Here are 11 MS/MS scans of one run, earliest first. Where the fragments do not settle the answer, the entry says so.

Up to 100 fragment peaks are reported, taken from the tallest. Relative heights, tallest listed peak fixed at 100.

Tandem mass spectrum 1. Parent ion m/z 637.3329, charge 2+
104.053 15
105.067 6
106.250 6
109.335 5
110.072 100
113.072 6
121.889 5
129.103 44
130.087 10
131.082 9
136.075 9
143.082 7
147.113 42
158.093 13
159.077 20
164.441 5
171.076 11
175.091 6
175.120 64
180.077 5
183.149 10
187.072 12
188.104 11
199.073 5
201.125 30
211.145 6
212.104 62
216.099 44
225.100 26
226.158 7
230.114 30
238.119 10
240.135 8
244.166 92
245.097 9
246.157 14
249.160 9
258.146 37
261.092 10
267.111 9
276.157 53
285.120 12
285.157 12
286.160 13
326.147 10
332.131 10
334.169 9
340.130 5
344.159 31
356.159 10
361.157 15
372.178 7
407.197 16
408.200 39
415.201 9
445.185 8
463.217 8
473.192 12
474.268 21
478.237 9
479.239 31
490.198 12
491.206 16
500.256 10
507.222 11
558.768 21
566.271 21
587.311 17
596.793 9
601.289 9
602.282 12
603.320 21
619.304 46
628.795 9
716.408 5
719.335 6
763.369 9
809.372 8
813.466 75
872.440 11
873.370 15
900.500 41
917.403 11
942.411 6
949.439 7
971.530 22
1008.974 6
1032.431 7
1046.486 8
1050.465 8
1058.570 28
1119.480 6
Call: NTSASPISGGNLR
Confidence: very high, 99%
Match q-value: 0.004 | Stretches of unproven order: N1-T2, S8-L12
Fragment ions: 813.466 -> y8, 175.120 -> y1, 216.099 -> b2, 900.500 -> y9, 258.146 -> int. ISG, 1058.570 -> y11, 971.530 -> y10, 603.320 -> y6, 158.093 -> y1-NH3, 285.157 -> int. GNL, 285.120 -> b3-H2O, 188.104 -> a2, 356.159 -> b4-H2O, 240.135 -> int. ISG-H2O, 199.073 -> b2-NH3, 716.408 -> y7

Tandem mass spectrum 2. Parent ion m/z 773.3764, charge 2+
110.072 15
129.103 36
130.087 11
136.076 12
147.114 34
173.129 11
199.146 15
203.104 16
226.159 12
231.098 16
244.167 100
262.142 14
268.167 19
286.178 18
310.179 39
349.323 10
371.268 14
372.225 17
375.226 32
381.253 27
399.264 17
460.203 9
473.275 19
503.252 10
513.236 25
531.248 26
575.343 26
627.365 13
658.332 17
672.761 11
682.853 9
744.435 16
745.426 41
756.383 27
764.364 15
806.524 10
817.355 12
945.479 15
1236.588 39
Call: TEEQLKEAGIDYK with a sodium ion in place of a proton (+21.982 Da); the site is not settled
Confidence: low, 40%
Other contenders: something else - low, 60%
Fragment ions: 310.179 -> y2, 1236.588 -> b11, 129.103 -> y1-H2O, 147.114 -> y1, 658.332 -> y11^2, 231.098 -> b2, 203.104 -> a2, 764.364 -> precursor-H2O^2, 945.479 -> y8, 136.076 -> Imm-Y, 130.087 -> y1-NH3

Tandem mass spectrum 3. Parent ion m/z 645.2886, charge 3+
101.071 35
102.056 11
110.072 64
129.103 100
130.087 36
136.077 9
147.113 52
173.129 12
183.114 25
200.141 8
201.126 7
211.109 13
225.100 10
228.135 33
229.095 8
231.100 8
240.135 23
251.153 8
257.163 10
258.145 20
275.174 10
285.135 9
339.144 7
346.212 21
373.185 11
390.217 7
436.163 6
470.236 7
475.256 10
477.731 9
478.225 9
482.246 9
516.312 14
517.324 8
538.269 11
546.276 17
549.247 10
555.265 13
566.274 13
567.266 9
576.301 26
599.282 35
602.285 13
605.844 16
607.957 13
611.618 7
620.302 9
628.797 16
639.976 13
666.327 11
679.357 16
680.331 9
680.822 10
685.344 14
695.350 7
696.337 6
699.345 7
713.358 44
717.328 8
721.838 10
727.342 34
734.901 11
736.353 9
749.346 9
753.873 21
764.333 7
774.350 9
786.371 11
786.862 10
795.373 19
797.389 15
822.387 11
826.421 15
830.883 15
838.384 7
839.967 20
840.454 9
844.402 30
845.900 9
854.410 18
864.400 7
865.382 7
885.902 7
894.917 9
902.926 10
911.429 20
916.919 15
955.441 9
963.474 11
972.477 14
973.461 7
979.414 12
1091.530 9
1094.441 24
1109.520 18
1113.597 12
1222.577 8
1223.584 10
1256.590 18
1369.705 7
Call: TRDPEQIDDDETEGWK
Confidence: very high, 99%
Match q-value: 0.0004 | Stretches of unproven order: T1-D3, T12-E13, G14-W15
Fragment ions: 129.103 -> y1-H2O, 147.113 -> y1, 130.087 -> y1-NH3, 101.071 -> Imm-Q, 599.282 -> b5, 727.342 -> b6, 1094.441 -> y9, 602.285 -> y5-H2O, 979.414 -> y8, 102.056 -> Imm-E, 373.185 -> b3, 955.441 -> b8, 620.302 -> y5, 478.225 -> b8^2, 749.346 -> y6, 390.217 -> y3, 699.345 -> a6, 470.236 -> b4

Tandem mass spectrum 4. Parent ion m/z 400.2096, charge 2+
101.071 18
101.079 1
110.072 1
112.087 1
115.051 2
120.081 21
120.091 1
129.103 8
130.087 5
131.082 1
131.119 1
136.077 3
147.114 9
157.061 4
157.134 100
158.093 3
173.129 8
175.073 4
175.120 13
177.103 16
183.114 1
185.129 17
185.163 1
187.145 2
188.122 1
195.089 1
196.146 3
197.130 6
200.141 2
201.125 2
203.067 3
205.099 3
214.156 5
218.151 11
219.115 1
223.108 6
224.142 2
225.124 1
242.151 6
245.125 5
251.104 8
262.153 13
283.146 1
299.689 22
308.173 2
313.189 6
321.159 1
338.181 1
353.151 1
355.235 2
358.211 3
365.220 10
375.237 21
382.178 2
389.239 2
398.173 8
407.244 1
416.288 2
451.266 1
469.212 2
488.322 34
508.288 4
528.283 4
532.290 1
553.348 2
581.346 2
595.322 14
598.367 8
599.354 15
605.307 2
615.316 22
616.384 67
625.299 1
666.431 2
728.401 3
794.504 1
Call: GFSGLYR
Confidence: moderate, 80%
Other contenders: something else - very low, 20%
Fragment ions: 120.081 -> Imm-F, 177.103 -> a2, 595.322 -> y5, 175.120 -> y1, 508.288 -> y4, 205.099 -> b2, 136.077 -> Imm-Y, 158.093 -> y1-NH3, 321.159 -> y2-NH3, 625.299 -> b6, 338.181 -> y2, 112.087 -> Imm-R-NH3, 451.266 -> y3

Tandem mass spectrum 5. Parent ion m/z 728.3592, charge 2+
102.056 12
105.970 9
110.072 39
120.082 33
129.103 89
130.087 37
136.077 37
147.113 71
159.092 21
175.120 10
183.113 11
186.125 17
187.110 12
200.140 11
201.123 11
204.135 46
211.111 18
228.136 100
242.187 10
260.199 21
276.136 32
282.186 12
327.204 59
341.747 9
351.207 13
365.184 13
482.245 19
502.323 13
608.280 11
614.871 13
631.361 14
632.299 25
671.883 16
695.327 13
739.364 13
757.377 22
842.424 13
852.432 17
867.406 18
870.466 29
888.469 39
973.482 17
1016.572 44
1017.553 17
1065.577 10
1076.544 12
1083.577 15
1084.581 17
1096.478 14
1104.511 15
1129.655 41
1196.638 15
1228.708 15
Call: RVSDSSPPFMFGK picked at isotope +1
Confidence: high, 90%
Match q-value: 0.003 | Stretches of unproven order: R1-S6, P8-F9
Fragment ions: 129.103 -> y1-H2O, 147.113 -> y1, 204.135 -> y2, 130.087 -> y1-NH3, 120.082 -> Imm-F, 632.299 -> b6, 482.245 -> y4, 973.482 -> b9, 186.125 -> y2-H2O, 1104.511 -> b10, 351.207 -> y3, 365.184 -> b7^2, 187.110 -> y2-NH3

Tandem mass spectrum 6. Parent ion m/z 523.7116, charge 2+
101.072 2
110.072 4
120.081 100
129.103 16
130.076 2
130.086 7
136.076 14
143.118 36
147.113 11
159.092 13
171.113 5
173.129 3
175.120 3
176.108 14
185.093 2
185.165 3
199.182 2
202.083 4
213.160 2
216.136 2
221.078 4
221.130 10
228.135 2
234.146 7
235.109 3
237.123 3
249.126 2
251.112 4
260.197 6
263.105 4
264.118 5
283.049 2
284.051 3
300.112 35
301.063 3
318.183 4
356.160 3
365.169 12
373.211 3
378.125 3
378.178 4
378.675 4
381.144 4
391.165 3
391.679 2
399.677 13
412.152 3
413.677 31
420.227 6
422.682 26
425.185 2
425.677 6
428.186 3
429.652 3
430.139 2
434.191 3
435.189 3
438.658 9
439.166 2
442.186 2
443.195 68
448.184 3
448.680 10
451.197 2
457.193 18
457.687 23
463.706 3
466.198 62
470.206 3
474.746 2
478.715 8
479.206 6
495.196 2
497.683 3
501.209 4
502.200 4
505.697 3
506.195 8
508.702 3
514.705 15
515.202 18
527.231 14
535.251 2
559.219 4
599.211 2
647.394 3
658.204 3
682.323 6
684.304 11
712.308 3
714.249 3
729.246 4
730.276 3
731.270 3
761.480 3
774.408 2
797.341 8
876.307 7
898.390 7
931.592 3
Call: GIFAGDINSD plus a calcium ion in place of two protons (+37.947 Da), site not determined
Confidence: low, 60%
Other contenders: something else - low, 40%
Fragment ions: 120.081 -> Imm-F, 143.118 -> a2, 515.202 -> precursor-NH3^2, 514.705 -> precursor-H2O^2, 684.304 -> a7, 876.307 -> y8, 171.113 -> b2, 729.246 -> y7, 221.078 -> y2, 318.183 -> b3, 658.204 -> y6, 712.308 -> b7, 599.211 -> b6

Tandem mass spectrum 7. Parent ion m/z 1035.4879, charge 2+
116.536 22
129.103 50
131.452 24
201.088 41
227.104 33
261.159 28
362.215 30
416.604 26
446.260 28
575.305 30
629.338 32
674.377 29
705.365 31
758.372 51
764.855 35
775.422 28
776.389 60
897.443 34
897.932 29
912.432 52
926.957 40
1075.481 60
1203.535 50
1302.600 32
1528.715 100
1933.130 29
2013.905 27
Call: AEINNPEVQYNFQFN(deam)NK
Confidence: low, 60%
Other contenders: AEINNPEVQYN(deam)FQFNNK - very low, 20%; AEINNPEVQYNFQFNN(deam)K - very low, 5%; something else - very low, 15%
The site of the modification is ambiguous.
Fragment ions (first sequence): 1528.715 -> y12, 1075.481 -> y8, 912.432 -> y7, 1203.535 -> y9, 129.103 -> y1-H2O, 201.088 -> b2, 764.855 -> y12^2, 1302.600 -> y10, 261.159 -> y2

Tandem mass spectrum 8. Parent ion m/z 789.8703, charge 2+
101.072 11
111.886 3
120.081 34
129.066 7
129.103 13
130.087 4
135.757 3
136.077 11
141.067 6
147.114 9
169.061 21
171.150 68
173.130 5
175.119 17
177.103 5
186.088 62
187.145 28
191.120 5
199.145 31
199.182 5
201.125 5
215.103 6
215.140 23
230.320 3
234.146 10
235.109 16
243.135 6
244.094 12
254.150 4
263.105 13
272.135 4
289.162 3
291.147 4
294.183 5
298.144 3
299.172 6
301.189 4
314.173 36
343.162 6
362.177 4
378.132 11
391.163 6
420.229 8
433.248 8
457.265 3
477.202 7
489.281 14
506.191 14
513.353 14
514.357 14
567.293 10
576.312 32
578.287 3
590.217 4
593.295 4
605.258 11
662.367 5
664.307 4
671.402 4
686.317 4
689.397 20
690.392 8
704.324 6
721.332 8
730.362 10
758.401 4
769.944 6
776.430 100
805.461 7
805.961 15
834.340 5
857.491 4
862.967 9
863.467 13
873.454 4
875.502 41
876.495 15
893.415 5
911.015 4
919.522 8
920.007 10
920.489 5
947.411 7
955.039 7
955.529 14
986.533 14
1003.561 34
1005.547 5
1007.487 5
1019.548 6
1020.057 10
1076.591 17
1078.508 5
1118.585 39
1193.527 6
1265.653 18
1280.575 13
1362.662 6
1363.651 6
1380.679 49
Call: GQISN(deam)ANYYFWSK
Confidence: high, 95%
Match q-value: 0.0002 | Stretches of unproven order: G1-Q2
Fragment ions: 186.088 -> b2, 120.081 -> Imm-F, 169.061 -> b2-NH3, 129.103 -> y1-H2O, 1280.575 -> y10, 101.072 -> Imm-Q, 136.077 -> Imm-Y, 567.293 -> y4, 730.362 -> y5, 234.146 -> y2, 147.114 -> y1, 420.229 -> y3, 1193.527 -> y9, 299.172 -> b3, 1078.508 -> y8, 1007.487 -> y7, 893.415 -> y6, 130.087 -> y1-NH3, 686.317 -> b7

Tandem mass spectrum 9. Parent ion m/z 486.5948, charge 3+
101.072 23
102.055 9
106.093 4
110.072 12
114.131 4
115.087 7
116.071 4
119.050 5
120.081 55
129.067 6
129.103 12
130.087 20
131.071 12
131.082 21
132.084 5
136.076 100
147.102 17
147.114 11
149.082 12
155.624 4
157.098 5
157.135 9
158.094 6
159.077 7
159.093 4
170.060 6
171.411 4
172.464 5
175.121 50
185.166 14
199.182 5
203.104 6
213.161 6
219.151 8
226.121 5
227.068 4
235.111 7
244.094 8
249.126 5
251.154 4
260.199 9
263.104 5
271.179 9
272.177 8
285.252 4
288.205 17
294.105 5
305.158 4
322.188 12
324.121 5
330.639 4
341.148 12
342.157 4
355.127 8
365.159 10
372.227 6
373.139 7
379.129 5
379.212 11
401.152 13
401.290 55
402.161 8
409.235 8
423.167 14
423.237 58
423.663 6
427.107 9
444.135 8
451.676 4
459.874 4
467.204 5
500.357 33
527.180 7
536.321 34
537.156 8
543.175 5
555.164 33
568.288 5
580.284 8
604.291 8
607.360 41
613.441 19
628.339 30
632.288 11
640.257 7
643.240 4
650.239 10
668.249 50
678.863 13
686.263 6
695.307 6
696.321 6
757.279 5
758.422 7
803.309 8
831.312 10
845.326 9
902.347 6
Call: TTYENVDLVLIR with a sodium ion in place of a proton (+21.982 Da); the site is not settled
Confidence: high, 90%
Fragment ions: 136.076 -> Imm-Y, 401.290 -> y3, 175.121 -> y1, 500.357 -> y4, 628.339 -> y10^2, 613.441 -> y5, 288.205 -> y2, 678.863 -> y11^2, 271.179 -> y2-NH3, 845.326 -> b7, 158.094 -> y1-NH3, 203.104 -> b2

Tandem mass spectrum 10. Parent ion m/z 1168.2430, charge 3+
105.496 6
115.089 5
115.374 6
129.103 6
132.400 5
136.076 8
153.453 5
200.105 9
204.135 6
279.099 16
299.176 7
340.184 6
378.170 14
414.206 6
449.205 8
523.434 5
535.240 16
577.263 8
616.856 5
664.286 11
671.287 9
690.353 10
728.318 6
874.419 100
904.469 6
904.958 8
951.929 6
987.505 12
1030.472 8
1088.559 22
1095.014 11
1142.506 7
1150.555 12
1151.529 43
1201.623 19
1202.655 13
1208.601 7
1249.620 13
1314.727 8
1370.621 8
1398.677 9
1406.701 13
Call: YDVAQLPSNHPIEDDHVEQIITIPIESEDGK picked at isotope +1
Confidence: moderate, 80%
Other contenders: YDVAQLPSN(deam)HPIEDDHVEQIITIPIESEDGK - very low, 5%
Fragment ions (first sequence): 874.419 -> b8, 1088.559 -> y10, 1201.623 -> y11, 535.240 -> y5, 279.099 -> b2, 378.170 -> b3, 1249.620 -> b22-NH3^2, 1406.701 -> y25^2, 987.505 -> y9, 664.286 -> y6, 690.353 -> b6, 200.105 -> int. AQ, 1314.727 -> y12, 577.263 -> b5, 136.076 -> Imm-Y, 1030.472 -> b18^2, 449.205 -> b4, 904.469 -> y16^2, 204.135 -> y2, 129.103 -> y1-H2O

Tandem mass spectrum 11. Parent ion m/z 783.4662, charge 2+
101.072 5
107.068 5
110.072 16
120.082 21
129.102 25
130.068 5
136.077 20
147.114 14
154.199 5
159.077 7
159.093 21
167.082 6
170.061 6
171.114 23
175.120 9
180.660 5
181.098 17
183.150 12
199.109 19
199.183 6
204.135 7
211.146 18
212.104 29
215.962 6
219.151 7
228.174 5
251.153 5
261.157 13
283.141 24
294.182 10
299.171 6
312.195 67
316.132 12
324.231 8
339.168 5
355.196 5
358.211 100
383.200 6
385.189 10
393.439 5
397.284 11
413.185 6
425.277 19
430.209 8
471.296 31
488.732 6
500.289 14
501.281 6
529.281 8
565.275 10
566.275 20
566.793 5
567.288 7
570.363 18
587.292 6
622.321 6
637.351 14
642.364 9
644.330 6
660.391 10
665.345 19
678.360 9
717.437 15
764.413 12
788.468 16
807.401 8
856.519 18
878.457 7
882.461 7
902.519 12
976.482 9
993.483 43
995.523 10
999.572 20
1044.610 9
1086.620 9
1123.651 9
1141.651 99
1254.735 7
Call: TPLLPSTPVGTIELK
Confidence: very high, 99%
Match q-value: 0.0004 | Stretches of unproven order: T1-P2, S6-T7, P8-V9, G10-L14
Fragment ions: 1141.651 -> y11, 312.195 -> b3, 129.102 -> y1-H2O, 171.114 -> a2, 199.109 -> b2, 425.277 -> b4, 856.519 -> y8, 181.098 -> b2-H2O, 147.114 -> y1, 397.284 -> a4, 294.182 -> b3-H2O, 660.391 -> y6, 1044.610 -> y10, 1123.651 -> y11-H2O, 324.231 -> int. PLL, 1254.735 -> y12

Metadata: Source species: Saccharomyces cerevisiae. Sample details: material: mitochondria; genotype: fmp40 deletion; method: Orbitrap Exploris 480, DDA positive mode. For digestion, trypsin was used. Spectra were acquired by HCD fragmentation.